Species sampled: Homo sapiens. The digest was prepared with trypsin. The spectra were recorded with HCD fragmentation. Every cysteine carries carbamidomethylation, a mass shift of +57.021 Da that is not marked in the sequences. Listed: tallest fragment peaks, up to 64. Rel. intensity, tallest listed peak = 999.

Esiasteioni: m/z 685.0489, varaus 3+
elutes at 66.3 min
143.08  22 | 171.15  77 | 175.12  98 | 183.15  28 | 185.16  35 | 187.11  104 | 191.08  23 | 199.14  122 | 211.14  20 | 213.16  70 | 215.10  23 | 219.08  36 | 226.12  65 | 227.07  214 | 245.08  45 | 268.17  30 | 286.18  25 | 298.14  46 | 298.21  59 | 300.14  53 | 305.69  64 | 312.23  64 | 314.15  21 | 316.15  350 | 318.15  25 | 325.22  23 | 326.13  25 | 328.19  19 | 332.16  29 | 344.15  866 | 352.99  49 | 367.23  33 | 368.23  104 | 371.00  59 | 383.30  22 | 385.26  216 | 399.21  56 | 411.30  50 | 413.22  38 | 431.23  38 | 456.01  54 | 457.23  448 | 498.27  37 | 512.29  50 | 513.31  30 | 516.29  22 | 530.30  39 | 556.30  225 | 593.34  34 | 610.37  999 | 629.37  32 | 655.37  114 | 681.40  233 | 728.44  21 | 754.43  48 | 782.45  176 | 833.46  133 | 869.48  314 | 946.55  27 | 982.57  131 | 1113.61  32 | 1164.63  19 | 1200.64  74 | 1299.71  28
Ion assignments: y1 +R = 175.12 | y3 +PI = 385.26 | y5 +PQ = 610.37 | y5^2 = 305.69 | y6 +A = 681.40 | y7 +T = 782.45 | y8 +S = 869.48 | y9 +L = 982.57 | y10 +M = 1113.61 | y11 +S = 1200.64 | y12 +V = 1299.71 | b2 +[Acetyl]-SD = 245.08 | b3 +V = 344.15 | b4 +L = 457.23 | b5 +V = 556.30 | b6 +V = 655.37 | b7 +V = 754.43 | y3-17 = 368.23 | y5-17 = 593.34 | b2-18 = 227.07 | b3-18 = 326.13 | a3 = 316.15 | int VV-28 = 171.15 | int PI-28 = 183.15 | int VL-28 = 185.16 | int VS = 187.11 | int SM-28 = 191.08 | int VV = 199.14 | int PI = 211.14 | int VL = 213.16 | int DV = 215.10 | int SM = 219.08 | int PQ = 226.12 | int VVS-18 = 268.17 | int VVS = 286.18 | int VVV = 298.21 | int VSM-18 = 300.14 | int VLV = 312.23 | int SML-18 = 314.15 | int VSM = 318.15 | int DVL = 328.19 | int SML = 332.16 | int VLVV = 411.30 | int VSML = 431.23
First choice: [Acetyl]-SDVLVVVVSMLSTAPQPIR - firm, 99%
Modifications: acetylation on the N-terminus | Molecular formula: C91H157N23O28S | Mass error: -2.0 ppm | Intensity explained: 88% | Cleavages seen: 15 of 18 | Species: Homo sapiens | Order taken from the database: S1-D2, P15-Q16, P17-I18